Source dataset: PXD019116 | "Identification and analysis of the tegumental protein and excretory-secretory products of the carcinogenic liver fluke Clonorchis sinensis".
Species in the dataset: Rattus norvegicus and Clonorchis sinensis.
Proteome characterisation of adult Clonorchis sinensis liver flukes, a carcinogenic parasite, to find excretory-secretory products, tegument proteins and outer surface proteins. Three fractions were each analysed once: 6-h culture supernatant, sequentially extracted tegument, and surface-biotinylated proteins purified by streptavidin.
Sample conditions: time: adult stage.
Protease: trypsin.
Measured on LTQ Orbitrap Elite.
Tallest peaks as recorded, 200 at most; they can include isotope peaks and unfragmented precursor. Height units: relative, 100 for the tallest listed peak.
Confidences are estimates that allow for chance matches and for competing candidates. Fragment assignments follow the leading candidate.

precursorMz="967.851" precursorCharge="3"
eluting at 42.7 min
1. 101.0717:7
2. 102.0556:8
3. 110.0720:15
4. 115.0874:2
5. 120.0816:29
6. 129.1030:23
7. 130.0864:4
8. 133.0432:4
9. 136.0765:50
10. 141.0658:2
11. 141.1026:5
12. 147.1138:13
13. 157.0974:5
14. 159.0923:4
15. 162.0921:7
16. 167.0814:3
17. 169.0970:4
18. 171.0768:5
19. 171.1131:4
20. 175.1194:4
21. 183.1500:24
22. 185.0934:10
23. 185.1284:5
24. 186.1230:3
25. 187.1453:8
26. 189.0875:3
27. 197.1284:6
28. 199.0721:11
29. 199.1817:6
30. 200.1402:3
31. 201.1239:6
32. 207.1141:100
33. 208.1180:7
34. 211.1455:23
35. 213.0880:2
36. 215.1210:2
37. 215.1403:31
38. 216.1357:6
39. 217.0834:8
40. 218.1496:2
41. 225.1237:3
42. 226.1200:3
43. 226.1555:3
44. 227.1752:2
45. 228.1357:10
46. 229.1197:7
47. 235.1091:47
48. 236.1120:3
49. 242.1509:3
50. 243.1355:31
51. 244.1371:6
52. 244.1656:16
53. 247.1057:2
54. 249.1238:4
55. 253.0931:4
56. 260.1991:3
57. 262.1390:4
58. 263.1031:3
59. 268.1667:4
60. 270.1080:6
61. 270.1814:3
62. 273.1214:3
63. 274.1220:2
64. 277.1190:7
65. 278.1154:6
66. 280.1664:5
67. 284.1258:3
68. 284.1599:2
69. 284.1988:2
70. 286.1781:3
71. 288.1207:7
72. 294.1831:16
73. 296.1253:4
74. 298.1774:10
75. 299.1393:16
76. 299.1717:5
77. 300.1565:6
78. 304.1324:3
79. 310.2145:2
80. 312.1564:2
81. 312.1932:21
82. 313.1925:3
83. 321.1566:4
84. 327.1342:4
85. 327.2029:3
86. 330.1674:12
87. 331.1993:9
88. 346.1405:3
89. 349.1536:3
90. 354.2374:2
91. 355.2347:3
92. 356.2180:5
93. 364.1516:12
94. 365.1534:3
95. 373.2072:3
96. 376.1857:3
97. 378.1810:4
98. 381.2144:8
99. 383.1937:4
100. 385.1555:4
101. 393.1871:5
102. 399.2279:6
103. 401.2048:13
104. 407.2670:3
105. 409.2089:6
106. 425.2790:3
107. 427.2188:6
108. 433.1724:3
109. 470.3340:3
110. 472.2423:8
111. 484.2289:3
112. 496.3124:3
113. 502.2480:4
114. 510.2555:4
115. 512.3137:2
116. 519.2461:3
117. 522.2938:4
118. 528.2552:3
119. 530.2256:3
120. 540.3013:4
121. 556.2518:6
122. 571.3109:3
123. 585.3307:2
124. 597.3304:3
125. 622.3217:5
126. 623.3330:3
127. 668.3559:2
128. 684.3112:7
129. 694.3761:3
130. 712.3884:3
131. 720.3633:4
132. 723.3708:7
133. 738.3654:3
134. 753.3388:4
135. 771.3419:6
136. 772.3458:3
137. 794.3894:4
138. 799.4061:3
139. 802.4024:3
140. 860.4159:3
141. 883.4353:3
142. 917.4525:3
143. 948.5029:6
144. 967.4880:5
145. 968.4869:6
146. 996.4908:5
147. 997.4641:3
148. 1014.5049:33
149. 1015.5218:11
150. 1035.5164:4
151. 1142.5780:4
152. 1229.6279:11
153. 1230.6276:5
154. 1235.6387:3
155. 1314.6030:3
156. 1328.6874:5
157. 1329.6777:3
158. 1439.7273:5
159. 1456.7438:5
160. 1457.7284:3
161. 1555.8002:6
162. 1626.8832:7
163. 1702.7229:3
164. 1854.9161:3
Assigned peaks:
147.11  y1
244.17  y2
331.20  y3
622.32  y5
723.37  y6
860.42  y7
917.45  y8
1014.50  y9
1142.58  y10
1229.63  y11
1328.69  y12
1456.74  y13
1555.80  y14
1626.88  y15
235.11  b2
364.15  b3
129.10  y1-H2O
130.09  y1-NH3
226.16  y2-H2O
313.19  y3-H2O
157.10  y3-H2O^2
996.49  y9-H2O
997.46  y9-NH3
1439.73  y13-NH3
720.36  y13-NH3^2
346.14  b3-H2O
433.17  b4-H2O
530.23  b5-H2O
207.11  a2
167.08  internal SP-H2O
171.11  internal AV
183.15  internal PL-CO
185.09  internal SP
185.13  internal LA
187.15  internal LT-CO
189.09  internal ES-CO
197.13  internal LT-H2O
199.07  internal ES-H2O
200.14  internal VQ-CO
201.12  internal DL-CO
211.15  internal PL
215.14  internal LT
216.14  internal SK
217.08  internal ES
228.14  internal VQ
229.12  internal DL
249.12  internal FE-CO
268.17  internal TLA-H2O
270.11  internal ATD-H2O
277.12  internal FE
280.17  internal SPL-H2O
284.20  internal LAV
286.18  internal TLA
288.12  internal ATD
294.18  internal PLT-H2O
298.18  internal SPL
299.17  internal AVQ
300.16  internal DLA
312.16  internal TDL-H2O
312.19  internal PLT
327.20  internal VQV
330.17  internal TDL
393.19  internal PGHT
399.23  internal SPLT
401.20  internal LATD
425.28  internal PLTL
427.22  internal ESPL
496.31  internal PLTLA
556.25  internal PGHTY
684.31  internal PGHTYQ
101.07  imm. Q
102.06  imm. E
110.07  imm. H
120.08  imm. F
136.08  imm. Y
208.12  a2 isotope
236.11  b2 isotope
365.15  b3 isotope
1230.63  y11 isotope
Interpretation: SFESPLTLATDLAVQVSKPGHTYQSPK
Match confidence: very strong
Molecular formula: C130H205N33O42
Monoisotopic mass: 2900.4920 Da
Backbone bonds with an ion: 16 of 26
Peptide ends: one end was not made by the enzyme
Order taken from the database: S1-F2, S4-L12, Y23-Q24